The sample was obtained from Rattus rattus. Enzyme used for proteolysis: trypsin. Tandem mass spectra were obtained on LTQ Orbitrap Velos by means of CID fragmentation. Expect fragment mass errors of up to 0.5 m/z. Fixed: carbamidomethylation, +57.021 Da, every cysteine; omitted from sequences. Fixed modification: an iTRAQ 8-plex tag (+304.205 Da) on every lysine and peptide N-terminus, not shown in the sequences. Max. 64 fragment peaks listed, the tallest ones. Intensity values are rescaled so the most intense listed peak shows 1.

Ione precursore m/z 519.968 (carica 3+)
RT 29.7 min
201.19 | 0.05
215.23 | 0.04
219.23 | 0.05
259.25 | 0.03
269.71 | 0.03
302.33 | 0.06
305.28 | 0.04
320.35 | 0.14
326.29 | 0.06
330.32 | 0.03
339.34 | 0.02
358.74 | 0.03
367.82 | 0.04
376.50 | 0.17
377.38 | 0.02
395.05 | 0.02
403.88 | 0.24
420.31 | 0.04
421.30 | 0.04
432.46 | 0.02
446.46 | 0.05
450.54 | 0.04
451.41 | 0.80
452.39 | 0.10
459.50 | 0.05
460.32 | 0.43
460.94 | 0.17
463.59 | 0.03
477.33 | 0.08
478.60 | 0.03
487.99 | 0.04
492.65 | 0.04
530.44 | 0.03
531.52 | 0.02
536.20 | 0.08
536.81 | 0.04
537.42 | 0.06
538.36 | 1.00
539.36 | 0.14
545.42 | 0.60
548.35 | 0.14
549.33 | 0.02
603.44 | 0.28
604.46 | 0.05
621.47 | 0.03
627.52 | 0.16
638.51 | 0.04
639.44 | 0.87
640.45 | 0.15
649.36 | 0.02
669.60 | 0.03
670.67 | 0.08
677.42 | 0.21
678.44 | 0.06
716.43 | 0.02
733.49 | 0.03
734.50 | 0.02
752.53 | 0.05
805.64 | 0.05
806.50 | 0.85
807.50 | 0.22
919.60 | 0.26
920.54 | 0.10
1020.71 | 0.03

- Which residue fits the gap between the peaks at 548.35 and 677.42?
  The residue mass of glutamate (E) is 129.04, which matches the gap of 129.07.

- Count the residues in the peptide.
  9 amino acid residues.

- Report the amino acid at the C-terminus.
  It is lysine (K).

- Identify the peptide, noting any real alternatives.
  #1 ATAEEITSK	99%

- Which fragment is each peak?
  - 538.36: y2
- 639.44: y3
- 806.50: b5
- 451.41: y1
- 545.42: b8-H2O 2+
- 460.32: b6 2+
- 919.60: b6
- 403.88: b5 2+
- 807.50: b5 13C
- 677.42: b4
- 640.45: y3 13C
- 320.35: y3 2+
- 539.36: y2 13C
- 548.35: b3
- 920.54: b6 13C
- 452.39: y1 13C
- 477.33: b2
- 678.44: b4 13C
- 752.53: y4
- 269.71: y2 2+
- 621.47: y3-H2O
- 1020.71: b7
- 530.44: b3-H2O
- 339.34: b4 2+
- 549.33: b3 13C

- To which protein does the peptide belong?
  2,4-dienoyl-CoA reductase [(3E)-enoyl-CoA-producing], mitochondrial (Decr1, Q64591, Rattus norvegicus), residues 98 to 106.

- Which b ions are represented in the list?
  b2, b3, b4, b5, b6 and b7.

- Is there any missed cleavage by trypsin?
  Missed cleavages: none.

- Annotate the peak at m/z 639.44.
  m/z 639.44 is y3: the last 3 residues (TSK), charge 1+.